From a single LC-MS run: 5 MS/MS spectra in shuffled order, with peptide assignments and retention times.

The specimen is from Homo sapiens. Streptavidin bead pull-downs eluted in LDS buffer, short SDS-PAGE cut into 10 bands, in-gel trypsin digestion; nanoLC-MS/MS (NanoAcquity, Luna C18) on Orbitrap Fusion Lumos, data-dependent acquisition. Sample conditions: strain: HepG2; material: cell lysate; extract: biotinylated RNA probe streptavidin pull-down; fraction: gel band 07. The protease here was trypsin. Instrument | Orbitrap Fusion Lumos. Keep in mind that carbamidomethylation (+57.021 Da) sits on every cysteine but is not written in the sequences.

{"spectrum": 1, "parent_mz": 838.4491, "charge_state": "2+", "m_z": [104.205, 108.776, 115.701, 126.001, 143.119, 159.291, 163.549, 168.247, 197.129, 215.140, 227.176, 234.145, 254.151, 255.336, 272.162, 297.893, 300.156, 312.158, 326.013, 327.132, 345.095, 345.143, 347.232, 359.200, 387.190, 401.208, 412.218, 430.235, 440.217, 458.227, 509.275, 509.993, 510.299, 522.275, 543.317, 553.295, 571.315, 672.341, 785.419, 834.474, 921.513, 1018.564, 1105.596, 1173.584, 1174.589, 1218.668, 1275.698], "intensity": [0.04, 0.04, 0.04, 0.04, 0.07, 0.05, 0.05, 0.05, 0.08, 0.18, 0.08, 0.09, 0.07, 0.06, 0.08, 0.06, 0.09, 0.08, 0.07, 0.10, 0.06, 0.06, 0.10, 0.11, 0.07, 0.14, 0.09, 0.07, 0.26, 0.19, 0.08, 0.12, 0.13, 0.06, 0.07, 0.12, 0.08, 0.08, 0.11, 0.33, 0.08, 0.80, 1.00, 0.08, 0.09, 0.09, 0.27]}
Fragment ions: y2 +SK = 234.145, y3 +L = 347.232, y4 +Y = 510.299, y7 +PNL = 834.474, y8 +S = 921.513, y9 +P = 1018.564, y10 +S = 1105.596, y10 2+ = 553.295, y11 +I = 1218.668, y12 +G = 1275.698, b3 +ADL = 300.156, b4 +T = 401.208, b5 +G = 458.227, b6 +I = 571.315, b5-H2O = 440.217, a3 = 272.162, a5 = 430.235, a6 = 543.317, internal LT-H2O = 197.129, internal LT = 215.140, internal DLTG = 387.190, internal SPNL = 412.218, internal PSPNL = 509.275, internal PSPNLY = 672.341
Peptide: ADLTGISPSPNLYLSK, near certain, 99%
Eluted at 22.4 min

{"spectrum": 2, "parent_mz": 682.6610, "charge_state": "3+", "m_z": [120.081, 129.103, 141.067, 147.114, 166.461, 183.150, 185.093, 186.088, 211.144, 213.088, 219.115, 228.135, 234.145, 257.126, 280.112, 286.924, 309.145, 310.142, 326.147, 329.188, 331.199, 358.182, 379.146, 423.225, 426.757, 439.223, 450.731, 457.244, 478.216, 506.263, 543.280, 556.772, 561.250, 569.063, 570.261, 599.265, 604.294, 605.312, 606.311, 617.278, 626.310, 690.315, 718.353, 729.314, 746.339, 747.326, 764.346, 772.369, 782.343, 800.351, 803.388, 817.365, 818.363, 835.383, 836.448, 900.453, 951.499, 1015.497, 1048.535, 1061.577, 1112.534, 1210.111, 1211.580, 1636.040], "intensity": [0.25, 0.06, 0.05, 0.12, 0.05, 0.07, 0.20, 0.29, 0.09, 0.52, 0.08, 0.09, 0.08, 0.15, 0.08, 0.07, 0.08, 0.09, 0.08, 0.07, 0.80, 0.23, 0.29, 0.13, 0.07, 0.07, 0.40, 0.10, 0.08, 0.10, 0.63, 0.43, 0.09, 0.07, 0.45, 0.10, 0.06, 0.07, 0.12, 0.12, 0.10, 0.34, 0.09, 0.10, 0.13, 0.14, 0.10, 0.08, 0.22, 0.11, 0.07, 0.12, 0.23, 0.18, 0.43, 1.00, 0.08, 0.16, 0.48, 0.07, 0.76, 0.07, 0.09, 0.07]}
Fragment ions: y1 +K = 147.114, y2 +S = 234.145, y3 +P = 331.199, y5 +PD = 543.280, y6 +M[Oxidation] = 690.315, y8 +PL = 900.453, y8 2+ = 450.731, y10 +PD = 1112.534, y10 2+ = 556.772, y11 2+ +V = 606.311, b2 +AN = 186.088, b3 +A = 257.126, b5 +SI = 457.244, b6 +C = 617.278, b7 +F = 764.346, b8 +A = 835.383, y1-H2O = 129.103, y10-CH4SO = 1048.535, b4-H2O = 326.147, b6-H2O = 599.265, b7-H2O = 746.339, b8-H2O = 817.365, b8-NH3 = 818.363, internal PL-CO = 183.150, internal PS = 185.093, internal PL = 211.144, internal PD = 213.088, internal FA = 219.115, internal PDP = 310.142, internal PLM[Oxidation] = 358.182, internal CFA = 379.146, internal PDPL = 423.225, internal CFAV = 478.216, internal PDPLM[Oxidation] = 570.261, immonium F = 120.081
Peptide: ANASICFAVPDPLM[Oxidation]PDPSK, near certain, 99%
Eluted at 23.4 min

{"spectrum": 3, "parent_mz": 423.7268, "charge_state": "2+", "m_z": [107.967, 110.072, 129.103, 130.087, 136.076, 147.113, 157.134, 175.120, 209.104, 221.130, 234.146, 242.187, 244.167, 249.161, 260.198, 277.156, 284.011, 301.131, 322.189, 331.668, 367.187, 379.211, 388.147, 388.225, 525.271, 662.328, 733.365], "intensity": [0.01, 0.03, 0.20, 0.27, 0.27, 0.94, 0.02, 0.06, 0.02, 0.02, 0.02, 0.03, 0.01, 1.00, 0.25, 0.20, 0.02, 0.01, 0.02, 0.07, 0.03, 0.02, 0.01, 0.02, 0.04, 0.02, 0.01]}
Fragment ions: y1 +K = 147.113, y2 +S = 234.146, y4 +YQ = 525.271, y5 +H = 662.328, y5 2+ = 331.668, y6 +A = 733.365, y6 2+ = 367.187, b3 +LAH = 322.189, y1-H2O = 129.103, y1-NH3 = 130.087, a2 = 157.134, internal AH = 209.104, internal HY = 301.131, immonium H = 110.072, immonium Y = 136.076
Peptide: LAHYQSK, near certain, 98%
Eluted at 11.3 min

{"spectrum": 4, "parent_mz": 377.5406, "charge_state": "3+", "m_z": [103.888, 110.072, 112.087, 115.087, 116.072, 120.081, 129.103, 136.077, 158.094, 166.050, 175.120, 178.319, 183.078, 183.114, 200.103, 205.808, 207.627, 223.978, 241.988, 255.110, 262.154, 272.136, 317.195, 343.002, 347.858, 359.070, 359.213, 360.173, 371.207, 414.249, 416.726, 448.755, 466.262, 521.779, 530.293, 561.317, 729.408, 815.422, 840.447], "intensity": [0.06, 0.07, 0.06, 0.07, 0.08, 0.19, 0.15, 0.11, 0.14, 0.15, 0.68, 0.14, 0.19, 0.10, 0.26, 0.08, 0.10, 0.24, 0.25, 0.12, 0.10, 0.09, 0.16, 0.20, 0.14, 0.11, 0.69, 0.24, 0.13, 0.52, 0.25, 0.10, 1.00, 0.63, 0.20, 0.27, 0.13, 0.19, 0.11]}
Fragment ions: y1 +R = 175.120, y3 +AA = 317.195, y4 +P = 414.249, y4 2+ = 207.627, y5 +F = 561.317, y6 2+ +R = 359.213, y7 2+ +D = 416.726, y8 2+ +V = 466.262, y9 2+ +Q = 530.293, b2 +AQ = 200.103, y1-NH3 = 158.094, y7-NH3 = 815.422, y9-NH3 2+ = 521.779, b2-NH3 = 183.078, internal DR = 272.136, internal VDR = 371.207, immonium R-NH3 = 112.087, immonium F = 120.081
Peptide: AQVDRFPAAR, near certain, 99%
Eluted at 15.1 min

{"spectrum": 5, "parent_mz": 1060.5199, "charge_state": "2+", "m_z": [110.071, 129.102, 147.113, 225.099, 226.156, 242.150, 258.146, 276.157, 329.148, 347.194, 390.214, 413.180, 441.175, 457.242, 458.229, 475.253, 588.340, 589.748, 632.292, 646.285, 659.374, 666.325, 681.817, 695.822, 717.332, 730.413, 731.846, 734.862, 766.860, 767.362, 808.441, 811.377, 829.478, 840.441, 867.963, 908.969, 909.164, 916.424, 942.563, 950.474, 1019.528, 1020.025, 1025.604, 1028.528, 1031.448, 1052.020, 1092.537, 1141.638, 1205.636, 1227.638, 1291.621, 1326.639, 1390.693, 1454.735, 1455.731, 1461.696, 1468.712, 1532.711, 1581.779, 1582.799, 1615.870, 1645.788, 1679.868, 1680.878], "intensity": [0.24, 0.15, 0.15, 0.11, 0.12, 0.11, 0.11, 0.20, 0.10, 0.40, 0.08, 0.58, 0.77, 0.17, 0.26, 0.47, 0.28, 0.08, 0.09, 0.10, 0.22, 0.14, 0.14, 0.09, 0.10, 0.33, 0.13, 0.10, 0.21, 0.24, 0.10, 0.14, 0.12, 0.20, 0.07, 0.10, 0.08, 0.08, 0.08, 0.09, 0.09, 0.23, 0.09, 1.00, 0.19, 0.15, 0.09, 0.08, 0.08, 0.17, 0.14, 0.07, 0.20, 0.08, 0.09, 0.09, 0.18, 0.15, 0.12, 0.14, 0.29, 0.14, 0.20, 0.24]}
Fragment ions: y1 +K = 147.113, y2 +E = 276.157, y3 +A = 347.194, y4 +Q = 475.253, y5 +I = 588.340, y6 +A = 659.374, y7 +A = 730.413, y8 +V = 829.478, y9 +I = 942.563, y13 = 1454.735, y14 +K = 1582.799, y15 +P = 1679.868, y15 2+ = 840.441, y16 2+ +H = 908.969, b4 = 441.175, b6 +PK = 666.325, b8 +YS = 916.424, b9 +D = 1031.448, b10 2+ +M[Oxidation] = 589.748, b11 2+ +I = 646.285, b12 2+ +V = 695.822, b13 +A = 1461.696, b14 +A = 1532.711, b14 2+ = 766.860, b15 +I = 1645.788, y1-H2O = 129.102, y2-H2O = 258.146, y4-H2O = 457.242, y4-NH3 = 458.229, y10-CH4SO = 1025.604, y15-CH4SO = 1615.870, y15-CH4SO 2+ = 808.441, b7-H2O = 811.377, b12-CH4SO = 1326.639, b14-CH4SO = 1468.712, a4 = 413.180, prec-CH4SO 2+ = 1028.528, prec-NH3 2+ = 1052.020, internal PK = 226.156, internal IQ = 242.150, internal QAE = 329.148, immonium H = 110.071, b14 2+ isotope = 767.362, y13 isotope = 1455.731, y15 isotope = 1680.878
Peptide: STDHPKYSDM[Oxidation]IVAAIQAEK, near certain, 99%
Eluted at 21.2 min